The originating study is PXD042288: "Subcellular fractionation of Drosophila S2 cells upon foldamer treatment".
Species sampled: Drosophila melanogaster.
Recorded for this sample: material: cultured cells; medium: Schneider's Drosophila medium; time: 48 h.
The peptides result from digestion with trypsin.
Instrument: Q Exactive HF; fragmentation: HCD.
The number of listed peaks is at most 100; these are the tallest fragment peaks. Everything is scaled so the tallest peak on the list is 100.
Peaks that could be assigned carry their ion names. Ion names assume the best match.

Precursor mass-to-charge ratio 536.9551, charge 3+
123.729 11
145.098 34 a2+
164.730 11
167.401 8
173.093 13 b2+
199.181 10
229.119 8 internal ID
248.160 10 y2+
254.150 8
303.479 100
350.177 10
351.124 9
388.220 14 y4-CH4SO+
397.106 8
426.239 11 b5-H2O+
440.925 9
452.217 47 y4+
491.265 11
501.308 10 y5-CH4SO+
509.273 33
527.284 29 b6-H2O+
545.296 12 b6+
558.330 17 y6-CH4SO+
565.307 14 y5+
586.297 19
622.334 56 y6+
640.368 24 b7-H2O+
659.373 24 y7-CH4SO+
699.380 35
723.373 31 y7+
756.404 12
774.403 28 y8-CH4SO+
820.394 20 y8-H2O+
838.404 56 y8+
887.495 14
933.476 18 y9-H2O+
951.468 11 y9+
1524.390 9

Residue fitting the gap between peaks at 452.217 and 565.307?
For a gap of 113.090, the match is leucine or isoleucine (L/I), with residue mass 113.084.

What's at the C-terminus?
Lysine (K).

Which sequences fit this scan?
{"TAGTLTIIDTGIGM[Oxidation]TK": "99%"}

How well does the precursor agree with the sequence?
Using the theoretical m/z of 536.9553, one obtains an error of -0.3 ppm.

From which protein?
Heat shock protein 83 (Hsp83, P02828), residues 73 to 88.